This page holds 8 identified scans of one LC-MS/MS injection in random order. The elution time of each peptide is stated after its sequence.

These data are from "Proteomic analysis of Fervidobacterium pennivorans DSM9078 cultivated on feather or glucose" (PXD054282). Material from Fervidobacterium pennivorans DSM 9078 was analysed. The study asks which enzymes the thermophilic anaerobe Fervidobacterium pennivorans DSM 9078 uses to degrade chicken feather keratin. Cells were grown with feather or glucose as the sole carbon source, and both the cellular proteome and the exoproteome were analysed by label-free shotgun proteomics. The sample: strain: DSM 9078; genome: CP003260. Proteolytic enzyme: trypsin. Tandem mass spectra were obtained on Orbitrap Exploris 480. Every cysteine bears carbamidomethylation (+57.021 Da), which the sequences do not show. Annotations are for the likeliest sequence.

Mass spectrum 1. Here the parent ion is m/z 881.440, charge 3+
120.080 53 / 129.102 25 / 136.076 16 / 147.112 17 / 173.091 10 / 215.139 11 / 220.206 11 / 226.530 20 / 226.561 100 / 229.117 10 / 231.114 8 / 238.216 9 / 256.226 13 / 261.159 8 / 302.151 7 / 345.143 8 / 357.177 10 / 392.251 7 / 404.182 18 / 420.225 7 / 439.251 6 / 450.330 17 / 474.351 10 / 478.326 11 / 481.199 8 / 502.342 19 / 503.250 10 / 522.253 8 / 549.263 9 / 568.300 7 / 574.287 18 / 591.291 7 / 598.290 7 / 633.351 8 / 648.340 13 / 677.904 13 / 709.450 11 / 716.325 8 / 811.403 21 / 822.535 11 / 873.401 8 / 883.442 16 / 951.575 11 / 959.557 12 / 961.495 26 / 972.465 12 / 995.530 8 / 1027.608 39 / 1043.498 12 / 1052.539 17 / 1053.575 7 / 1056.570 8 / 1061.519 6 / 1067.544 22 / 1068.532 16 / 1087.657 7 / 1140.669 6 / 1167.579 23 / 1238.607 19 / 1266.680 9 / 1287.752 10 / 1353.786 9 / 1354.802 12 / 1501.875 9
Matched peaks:
F immonium	120.080
y1-18	129.102
Y immonium	136.076
y1	147.112
a2	173.091
b4	345.143
int VQE	357.177
y4	420.225
y5	549.263
b7-18	598.290
y6	648.340
y7	811.403
b9	873.401
b10	972.465
y9	995.530
b11	1043.498
y10	1052.539
y11	1167.579
y12	1238.607
Proposed sequence: EAGSTAVQEVAFTLADGIAYVEAAMK [0.99]
Recorded at 100.1 min

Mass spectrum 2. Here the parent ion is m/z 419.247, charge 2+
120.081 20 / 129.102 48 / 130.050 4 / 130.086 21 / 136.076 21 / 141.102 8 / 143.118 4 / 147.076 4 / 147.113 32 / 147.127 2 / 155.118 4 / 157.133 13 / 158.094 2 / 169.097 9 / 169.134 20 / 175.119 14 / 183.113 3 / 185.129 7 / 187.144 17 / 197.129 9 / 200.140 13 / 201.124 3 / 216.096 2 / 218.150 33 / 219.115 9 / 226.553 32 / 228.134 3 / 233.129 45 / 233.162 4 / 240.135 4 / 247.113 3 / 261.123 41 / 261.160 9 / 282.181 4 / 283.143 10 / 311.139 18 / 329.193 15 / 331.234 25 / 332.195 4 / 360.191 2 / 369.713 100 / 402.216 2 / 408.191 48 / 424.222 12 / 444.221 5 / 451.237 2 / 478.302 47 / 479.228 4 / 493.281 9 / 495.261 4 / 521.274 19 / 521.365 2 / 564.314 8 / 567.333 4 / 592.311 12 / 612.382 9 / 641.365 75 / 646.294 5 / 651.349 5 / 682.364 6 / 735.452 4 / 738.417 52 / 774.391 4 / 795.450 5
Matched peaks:
F immonium	120.081
y1-18	129.102
y1-17	130.086
Y immonium	136.076
y1	147.113
int LA-28	157.133
a2	169.134
int LA	185.129
b2	197.129
y2-18	200.140
y2-17	201.124
y2	218.150
int PY-28	233.129
int PY	261.123
int FL	261.160
int YF-28	283.143
int YF	311.139
y3	331.234
a3	332.195
b3	360.191
y6^2+	369.713
int PYF	408.191
int YFL	424.222
y4	478.302
int YFLA	495.261
int PYFL	521.274
int PYFLA	592.311
y5	641.365
y6	738.417
Proposed sequence: VPYFLAK [0.99]
Recorded at 54.0 min

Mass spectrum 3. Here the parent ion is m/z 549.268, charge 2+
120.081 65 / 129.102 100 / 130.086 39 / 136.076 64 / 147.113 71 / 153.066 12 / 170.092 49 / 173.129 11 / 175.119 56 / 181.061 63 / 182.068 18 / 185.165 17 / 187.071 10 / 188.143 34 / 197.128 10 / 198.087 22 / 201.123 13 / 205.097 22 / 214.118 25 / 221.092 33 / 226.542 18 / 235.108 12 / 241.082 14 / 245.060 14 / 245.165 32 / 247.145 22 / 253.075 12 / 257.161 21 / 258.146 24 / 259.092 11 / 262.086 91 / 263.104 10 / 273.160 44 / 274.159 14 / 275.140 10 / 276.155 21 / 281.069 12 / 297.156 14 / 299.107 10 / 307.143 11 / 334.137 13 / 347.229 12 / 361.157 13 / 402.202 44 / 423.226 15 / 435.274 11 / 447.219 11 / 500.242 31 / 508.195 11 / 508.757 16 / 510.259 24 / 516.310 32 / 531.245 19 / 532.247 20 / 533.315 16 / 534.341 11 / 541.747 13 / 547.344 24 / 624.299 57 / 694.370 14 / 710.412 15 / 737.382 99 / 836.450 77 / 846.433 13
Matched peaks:
F immonium	120.081
y1-18	129.102
y1-17	130.086
y1	147.113
b2-64	198.087
b2-17	245.060
y2-18	258.146
b2	262.086
y2	276.155
b3-64	297.156
b3	361.157
y3	423.226
y4	510.259
y5	624.299
y6	737.382
y7	836.450
Proposed sequence: NM(+15.99)VINSFEK [0.99]
Recorded at 35.4 min

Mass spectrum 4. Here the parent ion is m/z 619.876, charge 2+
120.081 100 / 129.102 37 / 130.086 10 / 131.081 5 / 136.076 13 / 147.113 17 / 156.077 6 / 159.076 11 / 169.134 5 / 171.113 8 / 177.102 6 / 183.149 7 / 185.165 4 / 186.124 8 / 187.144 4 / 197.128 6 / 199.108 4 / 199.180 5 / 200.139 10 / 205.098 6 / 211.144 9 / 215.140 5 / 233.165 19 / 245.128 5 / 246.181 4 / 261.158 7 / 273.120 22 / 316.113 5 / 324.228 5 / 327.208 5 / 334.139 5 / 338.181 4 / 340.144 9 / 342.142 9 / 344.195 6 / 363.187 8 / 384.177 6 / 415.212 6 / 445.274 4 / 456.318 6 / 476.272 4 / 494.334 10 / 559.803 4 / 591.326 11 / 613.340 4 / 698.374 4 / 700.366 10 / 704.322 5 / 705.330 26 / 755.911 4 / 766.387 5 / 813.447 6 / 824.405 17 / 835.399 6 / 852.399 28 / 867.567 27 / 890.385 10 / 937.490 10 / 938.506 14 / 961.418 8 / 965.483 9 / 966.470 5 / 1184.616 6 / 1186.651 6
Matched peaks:
y1-18	129.102
y1-17	130.086
a2	131.081
y1	147.113
b2	159.076
y2	261.158
b3	273.120
y4	445.274
y8	867.567
Proposed sequence: SANVPIIVAINK [0.99]
Recorded at 65.9 min

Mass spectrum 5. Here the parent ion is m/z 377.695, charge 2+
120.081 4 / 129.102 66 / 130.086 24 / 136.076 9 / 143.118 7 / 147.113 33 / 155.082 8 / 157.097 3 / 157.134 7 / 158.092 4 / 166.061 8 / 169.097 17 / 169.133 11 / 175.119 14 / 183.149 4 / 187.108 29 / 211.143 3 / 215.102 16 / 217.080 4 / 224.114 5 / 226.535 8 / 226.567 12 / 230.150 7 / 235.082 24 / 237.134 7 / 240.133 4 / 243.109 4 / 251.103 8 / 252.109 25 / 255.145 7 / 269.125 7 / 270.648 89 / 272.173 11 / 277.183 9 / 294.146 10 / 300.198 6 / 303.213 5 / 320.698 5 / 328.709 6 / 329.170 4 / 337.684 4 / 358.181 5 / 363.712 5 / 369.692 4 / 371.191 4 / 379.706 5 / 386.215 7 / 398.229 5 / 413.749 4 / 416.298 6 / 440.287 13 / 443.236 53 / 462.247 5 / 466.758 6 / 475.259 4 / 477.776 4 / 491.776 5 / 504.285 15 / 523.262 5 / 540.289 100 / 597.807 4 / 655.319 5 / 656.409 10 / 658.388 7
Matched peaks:
int PG	155.082
y1-17	158.092
y1	175.119
a2	187.108
b2	215.102
y2-17	255.145
int PGN	269.125
y5^2+	270.648
y2	272.173
b3-18	294.146
y3	386.215
y4	443.236
y5-17	523.262
y5	540.289
y6	655.319
Proposed sequence: VDPGNPR [0.99]
Recorded at 13.8 min

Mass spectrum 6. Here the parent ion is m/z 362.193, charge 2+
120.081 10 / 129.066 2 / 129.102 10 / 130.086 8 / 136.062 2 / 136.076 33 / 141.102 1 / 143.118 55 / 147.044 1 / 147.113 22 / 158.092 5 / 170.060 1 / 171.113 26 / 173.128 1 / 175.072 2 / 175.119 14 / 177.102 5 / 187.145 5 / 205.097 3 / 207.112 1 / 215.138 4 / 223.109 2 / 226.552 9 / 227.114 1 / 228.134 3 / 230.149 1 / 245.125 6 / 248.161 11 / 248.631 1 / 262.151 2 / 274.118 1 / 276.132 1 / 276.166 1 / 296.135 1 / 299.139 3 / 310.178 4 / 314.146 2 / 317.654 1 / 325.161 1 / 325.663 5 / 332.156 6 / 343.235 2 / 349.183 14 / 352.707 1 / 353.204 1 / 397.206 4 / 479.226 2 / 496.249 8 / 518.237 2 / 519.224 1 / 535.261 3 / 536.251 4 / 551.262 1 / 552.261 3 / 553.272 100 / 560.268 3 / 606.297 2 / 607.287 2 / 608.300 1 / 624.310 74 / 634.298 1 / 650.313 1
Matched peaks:
F immonium	120.081
int AG	129.066
a2	143.118
y1-17	158.092
b2	171.113
int SS	175.072
y1	175.119
int GF-28	177.102
int GF	205.097
b3	228.134
y2-17	245.125
y4^2+	248.631
y2	262.151
int AGF	276.132
y3-17	332.156
y3	349.183
y4-17	479.226
y4	496.249
y5-18	535.261
y5-17	536.251
y5	553.272
y6-18	606.297
y6-17	607.287
y6	624.310
Proposed sequence: VAGFSSR [0.99]
Recorded at 21.0 min

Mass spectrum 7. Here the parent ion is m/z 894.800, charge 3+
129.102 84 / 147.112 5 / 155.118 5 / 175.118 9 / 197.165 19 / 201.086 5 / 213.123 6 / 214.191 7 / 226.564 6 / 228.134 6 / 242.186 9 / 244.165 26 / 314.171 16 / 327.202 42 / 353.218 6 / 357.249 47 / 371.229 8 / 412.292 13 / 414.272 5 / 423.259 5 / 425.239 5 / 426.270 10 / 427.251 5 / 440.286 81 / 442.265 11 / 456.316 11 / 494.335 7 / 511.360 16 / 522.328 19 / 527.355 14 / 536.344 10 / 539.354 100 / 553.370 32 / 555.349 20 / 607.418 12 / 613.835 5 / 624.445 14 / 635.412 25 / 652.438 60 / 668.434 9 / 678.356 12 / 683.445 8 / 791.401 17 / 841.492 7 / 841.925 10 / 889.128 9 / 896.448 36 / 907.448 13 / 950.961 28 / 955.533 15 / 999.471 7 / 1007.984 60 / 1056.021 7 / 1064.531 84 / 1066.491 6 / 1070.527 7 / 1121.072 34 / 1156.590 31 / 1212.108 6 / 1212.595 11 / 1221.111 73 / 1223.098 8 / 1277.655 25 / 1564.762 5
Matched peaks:
y1	175.118
int EA	201.086
b4-17^2+	213.123
a2	214.191
int IN	228.134
b2	242.186
int IEA	314.171
b3-18	353.218
b3	371.229
a4	414.272
b4-17	425.239
b4	442.265
a5	527.355
b5	555.349
y11^2+	613.835
b6	668.434
y12^2+	678.356
y14^2+	791.401
y8	841.492
y15^2+	841.925
prec-17^3+	889.128
y16^2+	907.448
y17^2+	950.961
y9	955.533
y18-17^2+	999.471
y18^2+	1007.984
y19-17^2+	1056.021
y19^2+	1064.531
y20^2+	1121.072
y21^2+	1156.590
y22-18^2+	1212.108
y22-17^2+	1212.595
y22^2+	1221.111
y23^2+	1277.655
y14-17	1564.762
Proposed sequence: KIEAIINSMTPEERDNPAILNASR [0.99]
Recorded at 62.9 min

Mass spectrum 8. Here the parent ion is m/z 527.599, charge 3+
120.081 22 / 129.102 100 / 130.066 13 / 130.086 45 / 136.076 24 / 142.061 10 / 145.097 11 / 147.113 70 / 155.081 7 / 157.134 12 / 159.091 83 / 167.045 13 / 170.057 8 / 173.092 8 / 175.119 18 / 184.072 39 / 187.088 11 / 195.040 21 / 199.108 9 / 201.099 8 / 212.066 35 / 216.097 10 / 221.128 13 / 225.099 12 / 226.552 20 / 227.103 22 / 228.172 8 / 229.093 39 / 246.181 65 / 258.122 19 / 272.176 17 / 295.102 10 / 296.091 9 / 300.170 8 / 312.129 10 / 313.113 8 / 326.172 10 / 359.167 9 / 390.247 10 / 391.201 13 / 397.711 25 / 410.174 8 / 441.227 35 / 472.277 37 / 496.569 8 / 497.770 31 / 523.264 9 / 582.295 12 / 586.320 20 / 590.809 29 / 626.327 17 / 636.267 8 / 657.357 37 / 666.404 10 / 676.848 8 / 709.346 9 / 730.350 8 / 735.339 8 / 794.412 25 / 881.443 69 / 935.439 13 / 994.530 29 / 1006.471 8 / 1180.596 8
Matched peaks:
y1-18	129.102
y1-17	130.086
int TA-28	145.097
y1	147.113
int TA-18	155.081
W immonium	159.091
int TA	173.092
int PE-28	199.108
a2	201.099
b2-17	212.066
int NT	216.097
int SH	225.099
int PE	227.103
y2-18	228.172
b2	229.093
y2	246.181
int AW	258.122
int WL-28	272.176
int WL	300.170
b3-18	312.129
b3-17	313.113
int PEV	326.172
y7^2+	397.711
y8^2+	441.227
y4	472.277
y9^2+	497.770
y10-17^2+	582.295
y5	586.320
y10^2+	590.809
y11^2+	626.327
y6	657.357
y12^2+	676.848
y7	794.412
y8	881.443
y9	994.530
Proposed sequence: NNTAWLSHANPEVK [0.99]
Recorded at 38.9 min